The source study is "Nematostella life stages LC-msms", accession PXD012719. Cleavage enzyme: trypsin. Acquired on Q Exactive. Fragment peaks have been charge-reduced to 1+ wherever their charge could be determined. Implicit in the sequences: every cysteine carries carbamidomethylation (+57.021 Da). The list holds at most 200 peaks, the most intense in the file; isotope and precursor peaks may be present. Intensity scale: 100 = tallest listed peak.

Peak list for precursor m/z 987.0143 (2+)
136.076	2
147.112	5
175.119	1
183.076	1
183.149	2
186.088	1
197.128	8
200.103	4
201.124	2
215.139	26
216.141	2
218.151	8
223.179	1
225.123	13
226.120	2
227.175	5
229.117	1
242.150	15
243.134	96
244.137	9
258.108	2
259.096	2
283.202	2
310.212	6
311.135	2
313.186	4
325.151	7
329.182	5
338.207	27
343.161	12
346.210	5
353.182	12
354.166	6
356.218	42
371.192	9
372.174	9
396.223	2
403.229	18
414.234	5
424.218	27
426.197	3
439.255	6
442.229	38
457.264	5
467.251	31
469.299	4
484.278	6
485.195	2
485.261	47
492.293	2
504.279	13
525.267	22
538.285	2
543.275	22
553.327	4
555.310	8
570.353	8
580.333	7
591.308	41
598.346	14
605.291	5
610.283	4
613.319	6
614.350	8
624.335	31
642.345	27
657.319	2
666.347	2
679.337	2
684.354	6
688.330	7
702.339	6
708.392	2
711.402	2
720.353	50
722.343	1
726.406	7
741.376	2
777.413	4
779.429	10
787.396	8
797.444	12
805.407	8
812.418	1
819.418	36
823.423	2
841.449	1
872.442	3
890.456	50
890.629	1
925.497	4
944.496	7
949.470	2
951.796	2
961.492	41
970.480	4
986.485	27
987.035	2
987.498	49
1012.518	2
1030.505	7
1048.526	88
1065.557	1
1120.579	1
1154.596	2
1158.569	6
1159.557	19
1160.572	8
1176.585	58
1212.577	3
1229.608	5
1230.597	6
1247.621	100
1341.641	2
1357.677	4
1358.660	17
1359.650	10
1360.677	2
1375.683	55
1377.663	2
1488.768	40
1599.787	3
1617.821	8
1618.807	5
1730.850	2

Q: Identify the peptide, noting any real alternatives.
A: ELLELQAQSAAVESTGQAK
Reliability: near certain
Competing matches: none found

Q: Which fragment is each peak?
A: y13 1247.621, b2 243.134, y11 1048.526, y12 1176.585, y14 1375.683, y7 720.353, y9 890.456, b4 485.261, b3 356.218, y6 591.308, y10 961.492, y15 1488.768, internal ELQA 442.229, y8 819.418, b4-H2O 467.251, b3-H2O 338.207, a2 215.139, y12-NH3 1159.557, y4 403.229, y14-NH3 1358.660, internal LQ 242.150, b5 598.346, y5 504.279, b2-H2O 225.123, b7 797.444, internal ELQ-H2O 353.182, b7-H2O 779.429, internal ELQ 371.192, b2 M+1 244.137, a5 570.353, y2 218.151, y16 1617.821, b6 726.406, b5-H2O 580.333, y11-H2O 1030.505, internal LELQ 484.278, y13-NH3 1230.597, y7-H2O 702.339, y12-H2O 1158.569, a4 457.264, y3-NH3 329.182, internal LL 227.175, y13-H2O 1229.608, y3 346.210, y1 147.112, y14-H2O 1357.677, internal QA 200.103, internal LQA 313.186, b8 925.497, internal LLEL 469.299, y16-H2O 1599.787, y9-H2O 872.442, b9 1012.518, y2-NH3 201.124, b6-H2O 708.392, y14-H2O^2+ 679.337, b11 1154.596, a2 M+1 216.141, b10-H2O 1065.557, internal GQ 186.088, internal VE 229.117

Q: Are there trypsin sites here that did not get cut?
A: Zero.

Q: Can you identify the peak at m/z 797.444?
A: Identity of m/z 797.444: b7 - the first 7 residues (ELLELQA), charge 1+.